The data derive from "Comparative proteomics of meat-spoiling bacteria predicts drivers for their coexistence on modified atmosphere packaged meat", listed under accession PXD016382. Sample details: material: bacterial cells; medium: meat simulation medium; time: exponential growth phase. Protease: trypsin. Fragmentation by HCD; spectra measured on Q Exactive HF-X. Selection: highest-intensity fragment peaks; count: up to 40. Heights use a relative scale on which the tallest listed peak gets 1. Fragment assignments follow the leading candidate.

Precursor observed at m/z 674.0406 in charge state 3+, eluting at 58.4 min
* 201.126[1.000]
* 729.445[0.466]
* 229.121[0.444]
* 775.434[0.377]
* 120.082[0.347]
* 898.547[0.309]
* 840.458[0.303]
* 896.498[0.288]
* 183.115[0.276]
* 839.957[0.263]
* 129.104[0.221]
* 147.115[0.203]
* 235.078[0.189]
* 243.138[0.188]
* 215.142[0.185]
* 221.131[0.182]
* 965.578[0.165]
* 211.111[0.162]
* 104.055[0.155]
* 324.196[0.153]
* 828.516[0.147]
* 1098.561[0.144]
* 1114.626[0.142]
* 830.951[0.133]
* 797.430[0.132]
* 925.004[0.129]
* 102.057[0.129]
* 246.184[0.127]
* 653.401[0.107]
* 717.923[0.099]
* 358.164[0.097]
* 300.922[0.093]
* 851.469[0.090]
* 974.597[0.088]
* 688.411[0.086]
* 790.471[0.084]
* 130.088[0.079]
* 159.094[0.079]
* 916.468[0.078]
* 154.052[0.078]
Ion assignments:
a1 102.06
imm M 104.06
y1-H2O 129.10
y1-NH3 130.09
y1 147.12
a2 201.13
b2-H2O 211.11
int LE-CO 215.14
b2 229.12
int LE 243.14
y2 246.18
b3-H2O 324.20
int LED 358.16
y12 2+ 653.40
y13 2+ 717.92
y7 729.45
y14 2+ 775.43
y8 828.52
y15-H2O 2+ 830.95
y15 2+ 839.96
y15 2+ isotope 840.46
y16 2+ 896.50
y9 965.58
Proposed sequence: EVLEDELNLHVPIAAMVK (0.99)
Mods: none | Formula: C90H150N22O28S | Calculated mass: 2019.0711 Da | Precursor mass error: +14.3 ppm | Share of listed intensity explained: 68% | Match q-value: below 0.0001 | Precursor neutral mass: 2019.100 Da | Residues whose order the peaks leave open: E1-V2, L7-L9, P12-M16